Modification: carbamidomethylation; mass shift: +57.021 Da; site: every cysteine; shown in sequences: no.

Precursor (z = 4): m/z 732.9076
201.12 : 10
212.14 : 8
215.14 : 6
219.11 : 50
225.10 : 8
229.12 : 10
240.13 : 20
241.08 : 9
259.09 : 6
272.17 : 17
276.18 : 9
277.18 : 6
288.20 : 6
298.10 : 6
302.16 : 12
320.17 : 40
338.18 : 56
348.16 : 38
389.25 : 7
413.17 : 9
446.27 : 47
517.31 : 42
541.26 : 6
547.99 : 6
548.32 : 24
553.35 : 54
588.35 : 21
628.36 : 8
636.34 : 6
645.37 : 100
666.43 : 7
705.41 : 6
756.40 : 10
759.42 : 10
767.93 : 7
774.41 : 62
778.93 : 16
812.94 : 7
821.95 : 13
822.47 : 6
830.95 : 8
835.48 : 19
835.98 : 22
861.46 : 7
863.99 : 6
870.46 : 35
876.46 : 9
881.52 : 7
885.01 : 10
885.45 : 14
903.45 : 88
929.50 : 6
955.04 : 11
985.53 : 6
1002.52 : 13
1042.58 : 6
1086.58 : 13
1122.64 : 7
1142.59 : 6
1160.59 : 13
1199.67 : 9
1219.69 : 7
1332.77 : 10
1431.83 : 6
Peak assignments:
- y(2), 288.20
- y(3), 389.25
- y(4), 446.27
- y(5), 517.31
- y(6), 588.35
- y(8), 774.41
- y(9), 903.45
- y(10), 1002.52
- y(12), 1160.59
- b(2), 201.12
- b(3), 338.18
- b(5), 548.32
- b(6), 645.37
- b(8), 929.50
- b(9), 1042.58
- b(14)^2, 778.93
- b(15)^2, 835.48
- b(16)^2, 885.01
- y(8)-H2O, 756.40
- y(9)-H2O, 885.45
- y(12)-H2O, 1142.59
- b(3)-H2O, 320.17
- b(18)-H2O^2, 955.04
- internal TL, 215.14
- internal SH, 225.10
- internal VE, 229.12
- internal EE-H2O, 241.08
- internal EE, 259.09
- internal PLPFHL, 705.41
- b(15)^2 iso1, 835.98
Peptide: ISHPLPFHLKEGTVLVGTVEEGAAGTLR (high, 99%)
Precursor mass error: +4.9 ppm
Bond coverage: 17 of 27
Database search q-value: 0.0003
From protein: DUF481 domain-containing protein (NITMOv2_0200, A0A0K2G6T4)
Location: 73-100
Organism: Nitrospira moscoviensis
Observed mass: 2927.601 Da

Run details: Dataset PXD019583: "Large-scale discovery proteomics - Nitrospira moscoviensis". Taxon: Nitrospira moscoviensis. Proteins were subjected to digestion with trypsin. Analysis was carried out on Q Exactive.